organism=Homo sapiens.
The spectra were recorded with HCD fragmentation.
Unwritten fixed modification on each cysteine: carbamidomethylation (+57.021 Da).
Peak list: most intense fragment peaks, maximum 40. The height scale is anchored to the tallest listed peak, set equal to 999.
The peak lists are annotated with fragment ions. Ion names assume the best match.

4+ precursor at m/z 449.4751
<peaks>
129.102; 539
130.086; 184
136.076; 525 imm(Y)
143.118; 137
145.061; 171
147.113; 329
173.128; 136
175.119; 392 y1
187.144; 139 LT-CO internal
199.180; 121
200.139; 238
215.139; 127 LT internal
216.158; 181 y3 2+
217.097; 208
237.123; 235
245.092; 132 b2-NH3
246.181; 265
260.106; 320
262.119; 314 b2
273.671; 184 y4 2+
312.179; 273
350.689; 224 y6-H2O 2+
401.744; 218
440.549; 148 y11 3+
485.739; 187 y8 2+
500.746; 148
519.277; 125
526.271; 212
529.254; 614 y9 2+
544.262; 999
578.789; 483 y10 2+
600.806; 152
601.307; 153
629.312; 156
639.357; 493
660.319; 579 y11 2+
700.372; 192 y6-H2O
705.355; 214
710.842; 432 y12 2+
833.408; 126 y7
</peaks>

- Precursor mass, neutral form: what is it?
  Subtract 1.00728 from the m/z and multiply the result by 4: 1793.871 Da.

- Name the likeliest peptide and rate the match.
  FNLTYVSHDGDDKKR
How sure: 99%
Next best: n/a

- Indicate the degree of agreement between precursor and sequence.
  The calculated value is m/z 449.4747, and the resulting error is +0.9 ppm.

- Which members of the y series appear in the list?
  y1, y3, y4, y7, y8, y9, y10, y11 and y12.

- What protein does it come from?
  Threonine--tRNA ligase 1, cytoplasmic (TARS1, P26639), residues 571 to 585.